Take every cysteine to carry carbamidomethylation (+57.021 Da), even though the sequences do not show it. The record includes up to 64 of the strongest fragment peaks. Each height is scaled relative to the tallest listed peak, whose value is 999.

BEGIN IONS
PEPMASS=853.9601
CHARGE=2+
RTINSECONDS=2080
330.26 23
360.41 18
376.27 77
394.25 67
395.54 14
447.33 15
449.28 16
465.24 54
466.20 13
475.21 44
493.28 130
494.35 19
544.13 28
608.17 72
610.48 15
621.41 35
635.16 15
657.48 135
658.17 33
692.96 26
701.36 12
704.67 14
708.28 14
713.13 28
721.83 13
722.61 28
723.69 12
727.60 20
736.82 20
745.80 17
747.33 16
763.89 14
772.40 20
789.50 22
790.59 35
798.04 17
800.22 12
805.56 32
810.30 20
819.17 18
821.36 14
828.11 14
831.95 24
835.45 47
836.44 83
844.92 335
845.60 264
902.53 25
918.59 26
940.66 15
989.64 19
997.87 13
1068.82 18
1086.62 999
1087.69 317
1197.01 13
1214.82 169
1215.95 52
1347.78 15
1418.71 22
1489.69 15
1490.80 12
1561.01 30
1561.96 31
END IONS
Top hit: YTEVKPALTNMVAAAK (0.99)
Modified residues: none
Calculated monoisotopic mass: 1705.9073 Da
Mass error: -1.0 ppm
Intensity explained: 73%
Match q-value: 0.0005
Order taken from the database: Y1-E3, P6-A7, T9-V12
Peaks accounted for: y8 at 805.56, y9 +L at 918.59, y11 +PA at 1086.62, y11^2 at 544.13, y12 +K at 1214.82, y12^2 at 608.17, y13^2 +V at 657.48, b3 +YTE at 394.25, b4 +V at 493.28, b5 +K at 621.41, b7 +PA at 789.50, b8 +L at 902.53, b12 at 1347.78, b13 +A at 1418.71, b15 +AA at 1561.01, y14-H2O^2 at 713.13, b3-H2O at 376.27, b4-H2O at 475.21, a4 at 465.24, precursor-H2O^2 at 844.92, b4+i at 494.35, y11+i at 1087.69, y12+i at 1215.95, b15+i at 1561.96

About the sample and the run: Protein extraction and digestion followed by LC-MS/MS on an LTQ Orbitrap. Sample details: organism: Glycine max (soybean). Digest: trypsin. Acquired on LTQ Orbitrap. Fragment masses are of low resolution, good to about 0.5 m/z.